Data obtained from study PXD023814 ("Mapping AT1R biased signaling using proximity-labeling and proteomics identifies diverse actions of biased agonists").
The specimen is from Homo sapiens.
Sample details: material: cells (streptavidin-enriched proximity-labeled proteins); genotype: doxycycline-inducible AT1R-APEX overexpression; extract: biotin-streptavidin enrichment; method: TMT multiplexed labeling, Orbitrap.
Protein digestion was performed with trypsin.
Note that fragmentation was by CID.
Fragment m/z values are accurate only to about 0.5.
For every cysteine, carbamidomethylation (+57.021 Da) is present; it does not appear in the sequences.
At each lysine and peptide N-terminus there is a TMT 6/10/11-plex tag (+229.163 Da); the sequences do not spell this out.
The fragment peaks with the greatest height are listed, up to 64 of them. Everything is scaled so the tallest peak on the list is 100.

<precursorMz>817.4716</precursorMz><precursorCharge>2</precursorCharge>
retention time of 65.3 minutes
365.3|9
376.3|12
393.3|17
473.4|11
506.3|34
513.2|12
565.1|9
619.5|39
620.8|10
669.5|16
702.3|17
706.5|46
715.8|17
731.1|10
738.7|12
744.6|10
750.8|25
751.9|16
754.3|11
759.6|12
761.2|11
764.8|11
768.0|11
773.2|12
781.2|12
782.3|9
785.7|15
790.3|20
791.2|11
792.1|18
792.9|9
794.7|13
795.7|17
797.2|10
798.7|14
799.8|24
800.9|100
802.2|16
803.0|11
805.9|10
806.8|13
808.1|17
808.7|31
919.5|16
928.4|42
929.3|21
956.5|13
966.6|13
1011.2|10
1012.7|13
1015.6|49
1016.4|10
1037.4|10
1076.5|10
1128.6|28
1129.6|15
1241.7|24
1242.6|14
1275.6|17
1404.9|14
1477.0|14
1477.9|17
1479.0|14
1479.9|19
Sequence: YLLSPETIEALR (99%)
Molecular formula: C72[13C]4H125N16[15N]O22 | Monoisotopic mass: 1632.9290 Da | Mass error: -0.2 ppm | Backbone bonds with an ion: 5 of 11 | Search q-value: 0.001 | Source protein: High affinity cGMP-specific 3',5'-cyclic phosphodiesterase 9A (PDE9A, O76083) | Position in protein: 246-257 | Observed mass: 1632.929 Da | Order not shown by the fragments: P5-E9, A10-R12
Peaks accounted for:
365.3|9 a(1)
376.3|12 n/a
393.3|17 b(1)
473.4|11 n/a
506.3|34 b(2)
513.2|12 n/a
565.1|9 y(10)++
619.5|39 b(3)
620.8|10 n/a
669.5|16 n/a
702.3|17 n/a
706.5|46 b(4)
715.8|17 n/a
731.1|10 n/a
738.7|12 n/a
744.6|10 n/a
750.8|25 n/a
751.9|16 n/a
754.3|11 n/a
759.6|12 n/a
761.2|11 n/a
764.8|11 n/a
768.0|11 n/a
773.2|12 n/a
781.2|12 n/a
782.3|9 n/a
785.7|15 n/a
790.3|20 n/a
791.2|11 n/a
792.1|18 n/a
792.9|9 n/a
794.7|13 n/a
795.7|17 n/a
797.2|10 n/a
798.7|14 n/a
799.8|24 n/a
800.9|100 n/a
802.2|16 n/a
803.0|11 n/a
805.9|10 n/a
806.8|13 n/a
808.1|17 n/a
808.7|31 prec-H2O++
919.5|16 n/a
928.4|42 y(8)
929.3|21 y(8) isotope
956.5|13 n/a
966.6|13 n/a
1011.2|10 n/a
1012.7|13 n/a
1015.6|49 y(9)
1016.4|10 y(9) isotope
1037.4|10 n/a
1076.5|10 n/a
1128.6|28 y(10)
1129.6|15 y(10) isotope
1241.7|24 y(11)
1242.6|14 y(11) isotope
1275.6|17 b(9)
1404.9|14 n/a
1477.0|14 n/a
1477.9|17 n/a
1479.0|14 n/a
1479.9|19 n/a